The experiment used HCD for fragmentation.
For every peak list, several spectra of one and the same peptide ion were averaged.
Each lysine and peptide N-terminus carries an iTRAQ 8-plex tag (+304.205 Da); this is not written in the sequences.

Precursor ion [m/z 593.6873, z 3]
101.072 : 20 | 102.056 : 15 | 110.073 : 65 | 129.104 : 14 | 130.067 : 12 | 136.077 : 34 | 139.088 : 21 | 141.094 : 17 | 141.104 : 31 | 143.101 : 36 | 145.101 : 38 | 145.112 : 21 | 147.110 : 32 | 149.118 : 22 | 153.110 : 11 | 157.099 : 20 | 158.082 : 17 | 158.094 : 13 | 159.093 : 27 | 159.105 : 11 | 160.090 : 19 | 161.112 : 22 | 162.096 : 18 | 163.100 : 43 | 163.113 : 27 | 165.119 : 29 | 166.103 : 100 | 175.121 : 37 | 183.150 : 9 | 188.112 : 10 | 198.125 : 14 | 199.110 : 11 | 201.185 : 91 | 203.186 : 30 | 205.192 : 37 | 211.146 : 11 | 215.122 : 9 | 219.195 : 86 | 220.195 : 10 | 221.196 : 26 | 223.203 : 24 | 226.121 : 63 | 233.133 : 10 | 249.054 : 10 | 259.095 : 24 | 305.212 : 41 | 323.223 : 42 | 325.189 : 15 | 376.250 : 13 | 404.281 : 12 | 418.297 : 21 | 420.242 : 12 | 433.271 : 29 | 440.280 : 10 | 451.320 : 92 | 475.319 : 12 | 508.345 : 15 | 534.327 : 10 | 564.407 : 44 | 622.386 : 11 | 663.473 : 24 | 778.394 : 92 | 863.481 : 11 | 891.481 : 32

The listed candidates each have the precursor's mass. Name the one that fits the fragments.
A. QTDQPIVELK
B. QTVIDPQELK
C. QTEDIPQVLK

Option C. Matches (b and y ions) = 4 for A, 4 for B and 7 for C.

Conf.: very high, 99%
Matched peaks: 101.072 (Imm-Q); 102.056 (Imm-E); 305.212 (tag ion); 433.271 (b1); 451.320 (y1); 534.327 (b2); 564.407 (y2); 663.473 (y3); 778.394 (b4); 863.481 (a5); 891.481 (b5)